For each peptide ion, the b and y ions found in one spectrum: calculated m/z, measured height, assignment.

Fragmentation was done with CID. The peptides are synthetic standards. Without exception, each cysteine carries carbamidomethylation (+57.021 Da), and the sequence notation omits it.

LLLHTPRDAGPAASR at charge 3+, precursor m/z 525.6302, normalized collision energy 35
    167.10  1 (y3++)
    175.12  25 (y1+)
    227.18  192 (b2+)
    239.16  8 (b4++)
    251.14  85 (y5++)
    262.15  4 (y2+)
    279.65  11 (y6++)
    315.17  3 (y7++)
    333.19  16 (y3+)
    338.21  5 (b6++)
    340.26  36 (b3+)
    372.69  1 (y8++)
    404.23  30 (y4+)
    416.26  136 (b7++)
    450.74  618 (y9++)
    473.78  54 (b8++)
    477.32  100 (b4+)
    499.26  320 (y10++)
    501.28  44 (y5+)
    509.30  50 (b9++)
    537.81  23 (b10++)
    549.79  415 (y11++)
    558.30  36 (y6+)
    578.37  270 (b5+)
    586.33  5 (b11++)
    618.32  821 (y12++)
    621.85  15 (b12++)
    629.34  57 (y7+)
    657.37  28 (b13++)
    674.86  999 (y13++)
    675.42  999 (b6+)
    700.89  28 (b14++)
    731.40  82 (y14++)
    744.36  22 (y8+)
    831.52  4 (b7+)
    900.46  1 (y9+)
    1017.58  2 (b9+)
    1074.61  2 (b10+)

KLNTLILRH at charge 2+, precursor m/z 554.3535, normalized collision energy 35
    156.08  74 (y1+)
    229.14  14 (b4++)
    242.19  86 (b2+)
    285.68  2 (b5++)
    312.18  229 (y2+)
    326.22  39 (y5++)
    342.23  36 (b6++)
    356.23  82 (b3+)
    425.26  582 (y3+)
    433.76  132 (y7++)
    457.28  117 (b4+)
    476.82  544 (b8++)
    490.31  928 (y8++)
    538.35  984 (y4+)
    570.36  200 (b5+)
    651.43  584 (y5+)
    683.45  236 (b6+)
    752.48  456 (y6+)
    796.53  174 (b7+)
    866.52  927 (y7+)
    952.63  999 (b8+)
    979.60  489 (y8+)

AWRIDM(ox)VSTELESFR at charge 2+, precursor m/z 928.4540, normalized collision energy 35
    322.19  16 (y2+)
    409.22  200 (y3+)
    414.22  74 (b3+)
    441.22  42 (y7++)
    484.74  9 (y8++)
    488.24  16 (b8++)
    527.31  55 (b4+)
    534.27  21 (y9++)
    538.26  56 (y4+)
    603.28  23 (b10++)
    642.34  999 (b5+)
    651.35  356 (y5+)
    665.30  24 (y11++)
    724.35  31 (b12++)
    780.39  94 (y6+)
    789.37  33 (b6+)
    799.90  63 (y13++)
    841.40  90 (b14++)
    881.44  64 (y7+)
    888.44  230 (b7+)
    892.94  160 (y14++)
    968.47  132 (y8+)
    975.47  37 (b8+)
    1067.54  61 (y9+)
    1076.52  22 (b9+)
    1205.56  202 (b10+)
    1214.57  434 (y10+)
    1318.65  44 (b11+)
    1329.60  59 (y11+)
    1442.68  54 (y12+)
    1447.69  112 (b12+)
    1534.72  12 (b13+)
    1681.79  72 (b14+)

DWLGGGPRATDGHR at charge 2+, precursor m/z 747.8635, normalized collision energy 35
    302.11  21 (b2+)
    312.18  16 (y2+)
    369.20  504 (y3+)
    415.20  8 (b3+)
    420.21  4 (b8++)
    455.24  13 (y8++)
    472.22  8 (b4+)
    483.75  10 (y9++)
    484.23  16 (y4+)
    506.25  9 (b10++)
    512.26  17 (y10++)
    529.24  5 (b5+)
    540.77  12 (y11++)
    585.27  11 (y5+)
    586.26  4 (b6+)
    592.28  8 (b12++)
    656.31  36 (y6+)
    660.81  44 (b13++)
    683.31  49 (b7+)
    690.35  999 (y13++)
    812.41  6 (y7+)
    839.42  21 (b8+)
    909.46  3 (y8+)
    910.45  10 (b9+)
    966.49  4 (y9+)
    1011.50  150 (b10+)
    1023.51  6 (y10+)
    1080.53  5 (y11+)
    1126.53  704 (b11+)
    1183.55  17 (b12+)
    1193.61  36 (y12+)
    1320.61  112 (b13+)

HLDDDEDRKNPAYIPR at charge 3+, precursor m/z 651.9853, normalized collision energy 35
    193.13  1 (y3++)
    241.11  1 (b4++)
    251.15  511 (b2+)
    272.17  56 (y2+)
    310.18  4 (y5++)
    358.71  63 (y6++)
    363.14  3 (b6++)
    366.18  72 (b3+)
    385.26  38 (y3+)
    415.73  10 (y7++)
    420.65  6 (b7++)
    479.78  19 (y8++)
    481.20  177 (b4+)
    498.70  67 (b8++)
    548.32  122 (y4+)
    557.83  505 (y9++)
    562.75  153 (b9++)
    596.23  259 (b5+)
    615.34  863 (y10++)
    619.36  140 (y5+)
    619.77  140 (b10++)
    668.30  17 (b11++)
    679.86  901 (y11++)
    703.82  77 (b12++)
    716.41  422 (y6+)
    725.27  207 (b6+)
    737.38  516 (y12++)
    794.89  999 (y13++)
    830.45  144 (y7+)
    840.30  221 (b7+)
    841.89  130 (b14++)
    890.42  11 (b15++)
    958.55  106 (y8+)
    996.40  10 (b8+)
    1114.65  2 (y9+)
    1124.50  17 (b9+)
    1229.67  1 (y10+)
    1238.54  16 (b10+)
    1335.59  2 (b11+)
    1406.63  1 (b12+)

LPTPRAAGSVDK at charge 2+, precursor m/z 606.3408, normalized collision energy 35
    211.14  42 (b2+)
    262.14  233 (y2+)
    312.19  61 (b3+)
    324.17  8 (y7++)
    354.21  16 (b7++)
    361.21  41 (y3+)
    402.22  11 (y8++)
    409.24  6 (b4+)
    426.24  19 (b9++)
    448.24  25 (y4+)
    450.75  174 (y9++)
    475.77  26 (b10++)
    501.27  251 (y10++)
    505.26  97 (y5+)
    533.29  270 (b11++)
    549.80  999 (y11++)
    565.35  68 (b5+)
    576.30  272 (y6+)
    636.38  23 (b6+)
    647.34  52 (y7+)
    707.42  71 (b7+)
    764.44  51 (b8+)
    803.44  22 (y8+)
    851.47  111 (b9+)
    900.49  316 (y9+)
    950.54  421 (b10+)
    1001.54  196 (y10+)
    1065.57  620 (b11+)
    1098.59  41 (y11+)

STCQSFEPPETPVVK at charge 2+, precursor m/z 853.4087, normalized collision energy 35
    246.18  3 (y2+)
    345.25  2 (y3+)
    349.12  4 (b3+)
    385.23  1 (y7++)
    442.30  86 (y4+)
    477.18  20 (b4+)
    498.27  3 (y9++)
    543.35  56 (y5+)
    564.21  23 (b5+)
    615.32  1 (y11++)
    672.39  10 (y6+)
    679.35  8 (y12++)
    711.28  43 (b6+)
    759.37  78 (y13++)
    769.45  36 (y7+)
    840.32  255 (b7+)
    866.50  999 (y8+)
    937.37  14 (b8+)
    995.54  212 (y9+)
    1034.42  2 (b9+)
    1142.61  83 (y10+)
    1163.47  45 (b10+)
    1229.64  71 (y11+)
    1264.52  87 (b11+)
    1357.70  20 (y12+)
    1361.57  2 (b12+)
    1460.64  12 (b13+)
    1517.73  1 (y13+)
    1559.70  38 (b14+)

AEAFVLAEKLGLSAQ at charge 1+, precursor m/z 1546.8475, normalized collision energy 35
    475.25  25 (y5+)
    518.26  11 (b5+)
    588.34  27 (y6+)
    631.34  189 (b6+)
    702.38  281 (b7+)
    716.43  189 (y7+)
    831.42  518 (b8+)
    845.47  120 (y8+)
    916.51  129 (y9+)
    959.52  156 (b9+)
    1029.59  154 (y10+)
    1072.60  999 (b10+)
    1128.66  79 (y11+)
    1129.63  599 (b11+)
    1242.71  961 (b12+)
    1275.73  31 (y12+)
    1329.74  460 (b13+)
    1346.77  295 (y13+)
    1400.78  631 (b14+)

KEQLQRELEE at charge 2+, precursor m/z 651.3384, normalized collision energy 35
    258.14  79 (b2+)
    277.10  29 (y2+)
    314.18  2 (b5++)
    338.17  1 (y5++)
    386.20  31 (b3+)
    390.19  19 (y3+)
    392.23  38 (b6++)
    402.20  2 (y6++)
    456.75  109 (b7++)
    458.74  3 (y7++)
    499.29  373 (b4+)
    513.29  607 (b8++)
    519.23  19 (y4+)
    522.77  20 (y8++)
    577.81  999 (b9++)
    587.29  131 (y9++)
    627.35  55 (b5+)
    675.33  291 (y5+)
    783.45  111 (b6+)
    803.39  252 (y6+)
    912.49  167 (b7+)
    916.47  365 (y7+)
    1025.57  211 (b8+)
    1044.53  471 (y8+)
    1154.62  50 (b9+)
    1173.57  570 (y9+)

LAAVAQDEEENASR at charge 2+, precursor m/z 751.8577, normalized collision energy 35
    256.17  141 (b3+)
    262.15  77 (y2+)
    333.19  62 (y3+)
    355.23  152 (b4+)
    426.27  99 (b5+)
    447.23  148 (y4+)
    539.23  37 (y9++)
    554.33  106 (b6+)
    574.74  84 (y10++)
    576.27  172 (y5+)
    624.28  147 (y11++)
    659.80  284 (y12++)
    669.36  109 (b7+)
    695.32  37 (y13++)
    705.32  175 (y6+)
    798.40  47 (b8+)
    834.36  214 (y7+)
    927.44  52 (b9+)
    949.39  551 (y8+)
    1056.48  80 (b10+)
    1077.44  526 (y9+)
    1148.48  999 (y10+)
    1170.53  57 (b11+)
    1241.56  91 (b12+)
    1247.55  117 (y11+)
    1318.59  37 (y12+)
    1328.60  36 (b13+)
    1389.62  2 (y13+)